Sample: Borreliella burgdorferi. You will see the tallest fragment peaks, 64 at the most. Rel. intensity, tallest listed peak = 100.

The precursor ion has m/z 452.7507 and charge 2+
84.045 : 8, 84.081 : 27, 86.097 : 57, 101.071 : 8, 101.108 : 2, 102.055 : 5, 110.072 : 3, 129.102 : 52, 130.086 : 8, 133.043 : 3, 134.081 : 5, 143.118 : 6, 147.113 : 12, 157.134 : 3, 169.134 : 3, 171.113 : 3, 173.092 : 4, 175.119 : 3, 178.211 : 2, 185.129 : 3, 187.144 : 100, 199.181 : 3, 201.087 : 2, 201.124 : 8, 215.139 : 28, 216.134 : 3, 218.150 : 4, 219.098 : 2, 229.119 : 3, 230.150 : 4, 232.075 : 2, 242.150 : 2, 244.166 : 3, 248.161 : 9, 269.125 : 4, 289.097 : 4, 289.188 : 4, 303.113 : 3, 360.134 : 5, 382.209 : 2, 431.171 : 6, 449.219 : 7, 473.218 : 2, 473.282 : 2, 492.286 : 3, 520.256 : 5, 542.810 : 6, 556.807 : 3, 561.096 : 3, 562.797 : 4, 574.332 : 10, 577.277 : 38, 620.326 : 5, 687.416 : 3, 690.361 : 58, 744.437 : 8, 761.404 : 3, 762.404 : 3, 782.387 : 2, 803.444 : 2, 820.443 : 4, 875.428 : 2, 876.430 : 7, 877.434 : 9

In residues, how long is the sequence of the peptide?
Number of residues: 9.

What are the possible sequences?
TLLGAC[Carbamidomethyl]AAK [near certain, 99%]

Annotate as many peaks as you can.
a2 = 187.144; y7 = 690.361; immonium L/I = 86.097; y1-H2O = 129.102; y6 = 577.277; b2 = 215.139; immonium K-NH3 = 84.081; y1 = 147.113; y1-NH3 = 130.086; y2-NH3 = 201.124; y4 = 449.219; int LG-CO = 143.118; y5 = 520.256; int GAC[Carbamidomethyl]A = 360.134; int GAC[Carbamidomethyl] = 289.097; y3 = 289.188; y2 = 218.150; int AC[Carbamidomethyl]A = 303.113; immonium C(cam) = 133.043; int LG = 171.113; immonium K = 101.108; y8 = 803.444; int AC[Carbamidomethyl] = 232.075; int LGA = 242.150